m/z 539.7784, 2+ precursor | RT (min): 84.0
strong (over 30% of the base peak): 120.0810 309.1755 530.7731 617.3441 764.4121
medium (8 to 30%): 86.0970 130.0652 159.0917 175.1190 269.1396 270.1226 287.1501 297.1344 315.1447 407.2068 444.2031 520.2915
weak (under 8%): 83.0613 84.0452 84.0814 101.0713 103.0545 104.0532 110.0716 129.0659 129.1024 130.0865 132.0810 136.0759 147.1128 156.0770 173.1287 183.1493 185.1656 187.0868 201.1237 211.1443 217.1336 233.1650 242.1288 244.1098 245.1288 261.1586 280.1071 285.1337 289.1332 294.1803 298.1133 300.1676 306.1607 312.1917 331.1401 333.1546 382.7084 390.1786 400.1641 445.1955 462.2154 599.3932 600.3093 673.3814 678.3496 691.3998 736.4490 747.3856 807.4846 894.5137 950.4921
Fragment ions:
- 175.1190: y(1)+ +R
- 306.1607: y(2)+ +M
- 407.2068: y(3)+ +T
- 520.2915: y(4)+ +L
- 617.3441: y(5)+ +P
- 309.1755: y(5)++
- 764.4121: y(6)+ +F
- 382.7084: y(6)++
- 950.4921: y(7)+ +W
- 315.1447: b(2)+ +QW
- 462.2154: b(3)+ +F
- 289.1332: y(2)-NH3+
- 390.1786: y(3)-NH3+
- 300.1676: y(5)-H2O++
- 747.3856: y(6)-NH3+
- 297.1344: b(2)-H2O+
- 444.2031: b(3)-H2O+
- 101.0713: a(1)+
- 287.1501: a(2)+
- 530.7731: precursor-H2O++
- 183.1493: internal PL-CO
- 211.1443: internal PL
- 217.1336: internal FP-CO
- 245.1288: internal FP
- 294.1803: internal PLT-H2O
- 312.1917: internal PLT
- 84.0452: imm(Q-NH3)
- 86.0970: imm(L/I)
- 104.0532: imm(M)
- 120.0810: imm(F)
- 159.0917: imm(W)
Top candidate: QWFPLTMR [high]
Mods: none | Chemical formula: C51H75N13O11S | Theoretical neutral mass: 1077.5430 Da | Explained intensity: 80% | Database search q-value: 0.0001

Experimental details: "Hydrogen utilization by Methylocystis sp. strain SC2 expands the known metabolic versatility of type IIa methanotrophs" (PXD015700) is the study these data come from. Species of origin: Methylocystis hydrogenophila. Sample details: strain: SC2; material: cells. The peptides result from digestion with trypsin. Acquired on Q Exactive.